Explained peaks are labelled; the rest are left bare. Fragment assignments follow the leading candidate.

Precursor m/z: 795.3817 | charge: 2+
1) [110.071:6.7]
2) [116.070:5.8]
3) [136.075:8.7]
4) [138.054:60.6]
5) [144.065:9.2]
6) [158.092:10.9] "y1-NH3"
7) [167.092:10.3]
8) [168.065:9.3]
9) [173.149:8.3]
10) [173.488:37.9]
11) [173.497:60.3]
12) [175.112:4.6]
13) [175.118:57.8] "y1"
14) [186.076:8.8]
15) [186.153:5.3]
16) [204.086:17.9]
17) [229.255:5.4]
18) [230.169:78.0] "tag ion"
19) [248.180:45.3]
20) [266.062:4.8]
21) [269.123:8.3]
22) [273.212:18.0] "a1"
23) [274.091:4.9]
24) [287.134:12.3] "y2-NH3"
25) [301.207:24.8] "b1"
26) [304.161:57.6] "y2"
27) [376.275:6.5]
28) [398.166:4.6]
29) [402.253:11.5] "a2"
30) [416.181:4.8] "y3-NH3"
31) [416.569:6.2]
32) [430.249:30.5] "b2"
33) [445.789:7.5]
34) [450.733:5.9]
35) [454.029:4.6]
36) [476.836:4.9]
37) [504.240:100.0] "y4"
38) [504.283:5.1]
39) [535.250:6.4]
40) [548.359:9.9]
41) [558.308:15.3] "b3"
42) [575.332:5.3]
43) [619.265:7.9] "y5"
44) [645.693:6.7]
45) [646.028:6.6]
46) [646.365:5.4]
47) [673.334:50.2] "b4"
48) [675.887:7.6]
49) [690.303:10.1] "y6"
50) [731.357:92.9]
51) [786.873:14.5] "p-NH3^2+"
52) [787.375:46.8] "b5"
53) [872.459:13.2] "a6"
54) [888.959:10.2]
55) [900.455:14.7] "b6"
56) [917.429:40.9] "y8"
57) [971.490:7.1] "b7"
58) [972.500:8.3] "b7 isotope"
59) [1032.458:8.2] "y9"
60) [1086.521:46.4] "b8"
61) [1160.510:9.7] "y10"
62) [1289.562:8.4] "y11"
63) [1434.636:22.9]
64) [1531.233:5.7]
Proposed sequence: [+229.1629]-AEQDNLADAEER
Assignment confidence: 99%
Monoisotopic mass: 1588.7532 Da
Mass error: -2.7 ppm
Bonds covered: 10 of 11
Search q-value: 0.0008
Precursor neutral mass: 1588.749 Da
Cleavage: one end was not made by the enzyme

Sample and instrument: The sample was taken from Sus scrofa domesticus. Experimental condition: strain: Large White; material: myocardial tissue. enzyme=trypsin. How were the spectra acquired? On Orbitrap Fusion, using HCD.